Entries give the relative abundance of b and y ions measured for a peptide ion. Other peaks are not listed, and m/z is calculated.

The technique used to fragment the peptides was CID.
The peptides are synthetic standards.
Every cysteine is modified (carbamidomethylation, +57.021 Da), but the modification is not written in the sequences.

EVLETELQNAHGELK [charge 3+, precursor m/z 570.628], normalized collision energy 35
195.123 1 y3++
229.118 11 b2
260.197 16 y2
292.164 3 y5++
327.682 4 y6++
342.202 3 b3
384.704 32 y7++
389.239 1 y3
446.261 7 y4
448.733 57 y8++
471.245 6 b4
505.275 131 y9++
583.320 5 y5
620.320 999 y11++
654.357 3 y6
661.323 1 b12++
684.841 534 y12++
701.335 2 b6
725.844 10 b13++
741.383 280 y13++
768.400 6 y7
782.386 1 b14++
790.918 1 y14++
814.419 1 b7
896.458 3 y8
942.478 1 b8
1009.543 1 y9

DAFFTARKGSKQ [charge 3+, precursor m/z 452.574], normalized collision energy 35
147.076 25 y1
187.071 126 b2
210.116 1 y4++
274.164 3 y5++
275.171 4 y2
334.140 92 b3
352.214 6 y6++
362.203 5 y3
387.733 63 y7++
405.201 2 b7++
419.225 28 y4
438.257 237 y8++
469.248 1 b8++
481.208 14 b4
511.791 645 y9++
541.275 3 b10++
547.320 18 y5
582.256 7 b5
585.325 999 y10++
605.322 214 b11++
620.844 31 y11++
653.293 1 b6
703.421 2 y6
774.458 2 y7
809.394 4 b7
875.506 1 y8
937.489 1 b8
994.510 1 b9
1081.542 2 b10

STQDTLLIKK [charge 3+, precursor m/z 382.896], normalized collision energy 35
147.113 27 y1
189.087 196 b2
194.650 6 y3++
251.192 81 y4++
275.208 20 y2
317.146 5 b3
358.257 181 y6++
388.292 59 y3
415.771 166 y7++
432.173 25 b4
479.800 999 y8++
500.787 31 b9++
501.376 144 y4
530.324 190 y9++
533.220 29 b5
614.460 6 y5
646.304 16 b6
715.508 11 y6
759.388 5 b7
830.535 4 y7
872.472 1 b8

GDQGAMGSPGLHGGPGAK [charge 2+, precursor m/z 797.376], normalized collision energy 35
301.114 36 b3
358.136 49 b4
372.224 53 y4
429.173 58 b5
429.246 58 y5
445.746 24 y10++
486.267 233 y6
489.262 26 y11++
517.773 25 y12++
554.746 55 b12++
560.213 45 b6
583.256 83 b13++
583.293 83 y13++
617.235 9 b7
618.811 45 y14++
623.326 239 y7
647.322 150 y15++
660.294 8 b15++
688.804 13 b16++
704.267 89 b8
711.351 667 y16++
724.323 53 b17++
736.410 45 y8
768.865 72 y17++
858.341 27 b10
890.484 999 y10
971.425 65 b11
977.516 204 y11
1034.538 606 y12
1108.484 183 b12
1165.505 379 b13
1165.578 379 y13
1222.527 66 b14
1236.615 33 y14
1293.637 145 y15
1376.601 16 b16
1421.695 3 y16
1447.638 35 b17

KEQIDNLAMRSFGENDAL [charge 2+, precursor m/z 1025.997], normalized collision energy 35
318.166 1 y3
386.203 11 b3
432.209 11 y4
499.287 27 b4
504.741 3 y9++
522.263 7 b9++
561.251 6 y5
570.261 7 y10++
600.314 25 b10++
614.314 210 b5
618.273 17 y6
662.322 4 y12++
717.364 21 b12++
719.343 10 y13++
728.357 28 b6
745.875 23 b13++
765.341 39 y7
810.396 176 b14++
833.399 11 y15++
841.441 70 b7
852.373 50 y8
867.417 165 b15++
897.428 28 y16++
912.479 61 b8
924.931 999 b16++
960.449 406 b17++
961.949 36 y17++
1008.474 324 y9
1043.519 47 b9
1139.515 173 y10
1199.620 125 b10
1210.552 268 y11
1286.652 60 b11
1323.636 87 y12
1433.721 163 b12
1437.679 415 y13
1490.742 34 b13
1552.706 127 y14
1619.785 44 b14
1665.790 51 y15
1733.828 3 b15
1793.849 31 y16
1848.854 1 b16
1922.891 18 y17

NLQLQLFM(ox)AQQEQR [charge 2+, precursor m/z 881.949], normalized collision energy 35
303.178 167 y2
356.193 224 b3
432.220 327 y3
453.709 6 y7++
469.277 263 b4
560.279 870 y4
583.785 34 y9++
597.336 144 b5
688.337 532 y5
704.356 232 y11++
710.420 435 b6
759.374 790 y6
768.385 516 y12++
824.927 184 y13++
857.488 381 b7
906.410 672 y7
1004.523 336 b8
1053.478 999 y8
1075.560 308 b9
1166.562 661 y9
1203.619 560 b10
1294.621 545 y10
1331.678 432 b11
1407.705 315 y11
1460.720 152 b12
1535.763 9 y12
1588.779 296 b13

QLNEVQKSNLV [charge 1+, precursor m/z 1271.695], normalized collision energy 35
485.235 38 b4
560.340 224 y5
584.304 104 b5
688.399 250 y6
712.362 151 b6
787.467 154 y7
840.457 152 b7
916.510 20 y8
927.489 109 b8
1030.553 132 y9
1041.532 248 b9
1143.637 22 y10
1154.616 999 b10

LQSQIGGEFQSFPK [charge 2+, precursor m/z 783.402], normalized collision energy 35
242.150 58 b2
244.166 68 y2
329.182 73 b3
391.234 50 y3
457.241 61 b4
470.232 7 y8++
478.266 96 y4
498.743 5 y9++
555.285 12 y10++
570.325 190 b5
606.325 60 y5
619.314 10 y11++
627.346 62 b6
662.830 200 y12++
684.367 19 b7
726.859 32 y13++
753.393 146 y6
813.410 37 b8
882.436 52 y7
939.457 205 y8
960.479 34 b9
996.479 999 y9
1088.537 57 b10
1109.563 293 y10
1175.569 39 b11
1237.621 67 y11
1322.638 169 b12
1324.653 451 y12
1419.690 1 b13

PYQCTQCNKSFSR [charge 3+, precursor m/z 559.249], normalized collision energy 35
175.119 81 y1
205.113 3 y3++
248.629 10 y4++
261.123 228 b2
262.151 66 y2
369.698 54 y6++
389.182 109 b3
409.219 104 y3
496.251 281 y4
513.743 98 y8++
564.267 16 y9++
590.747 35 b9++
624.346 72 y5
634.263 34 b10++
644.282 624 y10++
650.260 23 b5
707.798 38 b11++
708.311 980 y11++
738.389 72 y6
751.314 29 b12++
778.319 41 b6
789.843 999 y12++
898.420 64 y7
938.349 13 b7
1026.479 7 y8
1052.392 13 b8
1127.526 9 y9
1287.557 5 y10

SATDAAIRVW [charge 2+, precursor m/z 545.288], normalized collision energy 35
159.076 20 b2
205.097 421 y1
260.124 51 b3
304.166 530 y2
322.698 2 y5++
358.216 19 y6++
375.151 80 b4
415.730 3 y7++
446.188 228 b5
460.267 942 y3
466.253 407 y8++
501.772 12 y9++
517.225 287 b6
573.351 803 y4
630.309 452 b7
644.388 780 y5
715.425 313 y6
786.410 747 b8
830.452 234 y7
885.479 999 b9
931.500 134 y8
1002.537 1 y9

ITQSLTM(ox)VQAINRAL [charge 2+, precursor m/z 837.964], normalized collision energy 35
343.198 32 b3
359.240 123 y3
393.235 4 y7++
430.230 49 b4
473.283 825 y4
516.287 58 y9++
543.314 88 b5
586.367 381 y5
623.353 22 y11++
644.361 136 b6
657.404 843 y6
666.869 15 y12++
730.898 309 y13++
736.898 748 b13++
772.417 999 b14++
781.422 215 y14++
785.463 588 y7
791.397 126 b7
884.531 315 y8
890.465 233 b8
1018.524 380 b9
1031.567 262 y9
1089.561 258 b10
1132.614 717 y10
1202.645 545 b11
1245.698 105 y11
1316.688 148 b12
1332.730 149 y12
1460.789 6 y13
1472.789 2 b13
1543.826 5 b14

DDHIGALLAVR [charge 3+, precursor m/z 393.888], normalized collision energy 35
173.116 24 y3++
175.119 20 y1
229.658 385 y4++
231.061 14 b2
274.187 261 y2
286.200 115 y5++
305.135 16 b6++
345.224 999 y3
350.229 9 y7++
361.677 469 b7++
368.120 5 b3
406.771 2 y8++
418.219 932 b8++
453.738 176 b9++
458.309 462 y4
481.204 10 b4
532.814 2 y10++
538.226 5 b5
571.393 12 y5
609.263 126 b6
642.430 1 y6
722.347 384 b7
835.431 25 b8
906.468 4 b9

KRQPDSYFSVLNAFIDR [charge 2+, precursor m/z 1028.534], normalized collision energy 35
403.230 42 y3
413.262 71 b3
474.269 16 y8++
510.315 43 b4
550.298 71 y4
555.272 47 b9++
591.319 52 y10++
604.807 68 b10++
621.336 70 y5
625.342 654 b5
661.349 43 b11++
712.374 113 b6
716.367 90 y12++
718.370 71 b12++
735.378 108 y6
753.889 86 b13++
822.407 56 y14++
827.423 94 b14++
848.462 229 y7
875.437 150 b7
883.965 561 b15++
886.436 117 y15++
941.478 246 b16++
947.531 204 y8
964.487 815 y16++
1022.505 13 b8
1034.563 71 y9
1109.537 130 b9
1181.631 115 y10
1208.606 103 b10
1321.690 127 b11
1344.695 330 y11
1431.727 999 y12
1435.733 78 b12
1506.770 44 b13
1546.754 47 y13
1643.806 222 y14
1653.838 30 b14
1766.922 27 b15
1771.865 72 y15
1881.949 684 b16
1927.966 3 y16

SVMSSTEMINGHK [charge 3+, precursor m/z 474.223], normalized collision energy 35
147.113 9 y1
171.100 7 y3++
187.108 999 b2
228.122 3 y4++
284.172 10 y2
284.664 10 y5++
318.148 117 b3
341.193 18 y3
350.184 36 y6++
405.180 59 b4
455.236 41 y4
465.229 303 y8++
492.212 14 b5
508.745 429 y9++
568.320 55 y5
593.260 12 b6
617.781 166 y11++
637.779 14 b12++
667.316 91 y12++
699.361 29 y6
722.303 8 b7
828.403 16 y7
853.343 8 b8
929.451 9 y8
966.427 1 b9
1016.483 6 y9
1103.515 4 y10